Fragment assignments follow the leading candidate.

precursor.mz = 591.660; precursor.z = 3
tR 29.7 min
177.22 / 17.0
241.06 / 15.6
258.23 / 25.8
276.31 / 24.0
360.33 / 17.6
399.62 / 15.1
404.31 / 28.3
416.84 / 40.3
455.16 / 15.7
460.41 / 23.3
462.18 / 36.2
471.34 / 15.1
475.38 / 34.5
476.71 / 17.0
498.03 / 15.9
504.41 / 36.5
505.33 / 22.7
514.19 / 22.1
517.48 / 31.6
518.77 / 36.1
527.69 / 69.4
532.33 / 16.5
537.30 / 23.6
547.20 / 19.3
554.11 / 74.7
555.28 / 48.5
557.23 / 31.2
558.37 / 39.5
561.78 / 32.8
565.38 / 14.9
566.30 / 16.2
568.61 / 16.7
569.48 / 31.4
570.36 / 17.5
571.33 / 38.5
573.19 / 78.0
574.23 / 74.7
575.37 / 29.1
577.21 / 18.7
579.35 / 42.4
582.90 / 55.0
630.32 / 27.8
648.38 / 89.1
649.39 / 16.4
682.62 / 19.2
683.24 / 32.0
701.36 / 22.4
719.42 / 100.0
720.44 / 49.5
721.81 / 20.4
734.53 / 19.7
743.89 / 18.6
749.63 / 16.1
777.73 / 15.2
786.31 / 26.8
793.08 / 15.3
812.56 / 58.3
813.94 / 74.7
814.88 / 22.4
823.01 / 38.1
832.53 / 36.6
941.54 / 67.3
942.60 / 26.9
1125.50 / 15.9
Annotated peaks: {"y(2) +EK": 276.31, "y(3) +K": 404.31, "y(4) +L": 517.48, "y(5) +M": 648.38, "y(6) +A": 719.42, "y(6)++": 360.33, "y(7) +L": 832.53, "y(7)++": 416.84, "b(4)": 455.16, "b(6) +VE": 683.24, "b(7) +E": 812.56, "b(8) +E": 941.54, "b(8)++": 471.34, "b(9)++ +L": 527.69, "b(10) +A": 1125.50, "b(13)++ +MLK": 749.63, "b(14)++ +E": 813.94, "y(2)-H2O": 258.23, "y(5)-H2O": 630.32, "y(6)-H2O": 701.36, "y(5) 13C": 649.39, "y(6) 13C": 720.44, "b(8) 13C": 942.60}
Sequences that fit:
  LRQGVEEELAMLKEK, 99%
Bond coverage: 10 of 14 | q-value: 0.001 | Protein match: 73 kDa paraflagellar rod protein (PFRC, Q26789)

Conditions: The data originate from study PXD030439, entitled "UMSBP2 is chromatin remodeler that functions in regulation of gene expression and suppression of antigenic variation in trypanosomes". In terms of species, the sample is from Trypanosoma brucei. Experimental condition: material: cell lysate; treatment: affinity pull-down with TbUMSBP2 bait; extract: high-salt eluate, SDS-PAGE gel band, tryptic digest. Peptides were produced with trypsin as the protease. The fragmentation method was CID, and the measurements were made on LTQ Orbitrap. Fragment tolerance: 0.5 m/z.